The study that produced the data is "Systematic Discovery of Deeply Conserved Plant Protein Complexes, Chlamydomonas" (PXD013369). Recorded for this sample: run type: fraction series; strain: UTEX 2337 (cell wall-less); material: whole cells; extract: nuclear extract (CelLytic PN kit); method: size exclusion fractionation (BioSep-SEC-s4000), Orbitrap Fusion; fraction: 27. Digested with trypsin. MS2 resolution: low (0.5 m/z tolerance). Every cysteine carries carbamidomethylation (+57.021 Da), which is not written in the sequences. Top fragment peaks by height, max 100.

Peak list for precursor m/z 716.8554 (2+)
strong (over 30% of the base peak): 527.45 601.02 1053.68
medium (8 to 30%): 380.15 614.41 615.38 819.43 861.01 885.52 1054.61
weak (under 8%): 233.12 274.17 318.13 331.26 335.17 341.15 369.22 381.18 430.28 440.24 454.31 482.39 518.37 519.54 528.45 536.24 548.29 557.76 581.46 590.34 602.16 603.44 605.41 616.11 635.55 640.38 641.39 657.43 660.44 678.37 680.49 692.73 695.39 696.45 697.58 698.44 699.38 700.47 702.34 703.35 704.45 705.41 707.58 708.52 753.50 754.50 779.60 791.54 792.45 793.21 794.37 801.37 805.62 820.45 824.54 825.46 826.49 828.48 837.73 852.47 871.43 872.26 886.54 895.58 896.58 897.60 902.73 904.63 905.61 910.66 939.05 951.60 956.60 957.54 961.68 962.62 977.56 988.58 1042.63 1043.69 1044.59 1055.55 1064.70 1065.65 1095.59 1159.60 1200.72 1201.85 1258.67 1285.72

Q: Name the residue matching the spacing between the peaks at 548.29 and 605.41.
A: Observed difference: 57.12. Matching residue: glycine (G). Residue mass: 57.02.

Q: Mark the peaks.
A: 274.17 -> y2, 614.41 -> y5, 828.48 -> y7, 885.52 -> y8, 956.60 -> y9, 1053.68 -> y10, 527.45 -> y10^2, 1200.72 -> y11, 601.02 -> y11^2, 233.12 -> b2, 380.15 -> b3, 548.29 -> b5, 605.41 -> b6, 819.43 -> b8, 1159.60 -> b11, 1258.67 -> b12, 696.45 -> y6-NH3, 801.37 -> b8-H2O, 381.18 -> b3 iso1, 615.38 -> y5 iso1, 697.58 -> y6-NH3 iso1, 820.45 -> b8 iso1, 886.54 -> y8 iso1, 957.54 -> y9 iso1, 1054.61 -> y10 iso1, 1201.85 -> y11 iso1

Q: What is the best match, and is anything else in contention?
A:
#1 TMFPAGDVPGWVR	very strong

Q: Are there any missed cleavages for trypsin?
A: No, none.

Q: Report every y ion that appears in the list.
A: y2, y5, y7, y8, y9, y10 and y11.